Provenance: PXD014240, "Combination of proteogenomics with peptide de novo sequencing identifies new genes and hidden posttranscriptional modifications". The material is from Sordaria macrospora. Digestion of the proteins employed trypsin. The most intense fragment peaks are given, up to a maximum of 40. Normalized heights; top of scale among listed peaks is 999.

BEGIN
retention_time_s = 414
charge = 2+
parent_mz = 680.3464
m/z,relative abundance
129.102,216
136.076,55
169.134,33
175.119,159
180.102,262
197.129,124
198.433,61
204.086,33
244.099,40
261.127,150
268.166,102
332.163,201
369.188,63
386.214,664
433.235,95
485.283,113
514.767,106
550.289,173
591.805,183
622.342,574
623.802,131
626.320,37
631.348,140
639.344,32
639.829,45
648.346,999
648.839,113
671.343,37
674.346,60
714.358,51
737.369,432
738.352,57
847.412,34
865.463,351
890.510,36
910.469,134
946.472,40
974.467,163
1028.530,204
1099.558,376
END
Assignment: LM(ox)AYKDHVPNR
Probability correct: 99%
Formula: C59H94N18O17S
Calculated mass: 1358.6765 Da
Intensity explained: 81%
Bonds covered: 9 of 10
Source protein: Peptidase M20 domain-containing protein 2 (SMACR_07765, A0A8S8ZP68)
Protein's organism: Sordaria macrospora
Observed mass: 1358.678 Da
Identified fragments:
ion	m/z
immonium Y	136.076
y1	175.119
b2-64	197.129
b2	261.127
b3-64	268.166
b3	332.163
y6^2	369.188
y3	386.214
y7^2	433.235
y4	485.283
y8^2	514.767
y9^2	550.289
y10-64^2	591.805
y5	622.342
y10^2	623.802
p-64^2	648.346
p-18^2	671.343
b6-64	674.346
y6	737.369
b6	738.352
y7	865.463
b8	974.467
y8	1028.530
y9	1099.558